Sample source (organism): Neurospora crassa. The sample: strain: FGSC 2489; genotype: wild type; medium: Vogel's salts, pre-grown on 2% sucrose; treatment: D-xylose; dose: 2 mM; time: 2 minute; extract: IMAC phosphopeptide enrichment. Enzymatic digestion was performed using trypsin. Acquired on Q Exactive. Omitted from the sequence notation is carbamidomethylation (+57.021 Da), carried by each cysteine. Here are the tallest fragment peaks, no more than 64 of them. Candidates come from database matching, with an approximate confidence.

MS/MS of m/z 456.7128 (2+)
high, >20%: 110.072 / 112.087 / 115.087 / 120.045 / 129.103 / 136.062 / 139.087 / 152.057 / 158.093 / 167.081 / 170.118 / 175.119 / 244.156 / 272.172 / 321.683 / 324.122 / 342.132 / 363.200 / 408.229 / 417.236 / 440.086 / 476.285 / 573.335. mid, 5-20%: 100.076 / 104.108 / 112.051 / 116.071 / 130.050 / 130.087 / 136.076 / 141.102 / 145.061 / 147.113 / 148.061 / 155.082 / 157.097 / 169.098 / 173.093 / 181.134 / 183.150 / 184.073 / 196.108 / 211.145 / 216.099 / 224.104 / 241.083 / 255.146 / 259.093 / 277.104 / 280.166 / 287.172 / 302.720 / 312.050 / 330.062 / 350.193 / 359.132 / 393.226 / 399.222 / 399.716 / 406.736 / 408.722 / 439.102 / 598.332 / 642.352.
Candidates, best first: {"ATS(ph)PISTR": "99%"}
Chemical formula: C34H62N11O16P
Calculated monoisotopic mass: 911.4114 Da
Precursor error: -0.3 ppm
Ion assignments:
175.119  y1
363.200  y3
573.335  y5
476.285  y4
158.093  y1-NH3
112.087  R-NH3 immonium
321.683  y6-H3PO4^2
642.352  y6-H3PO4
287.172  y5^2
155.082  b2-H2O
173.093  b2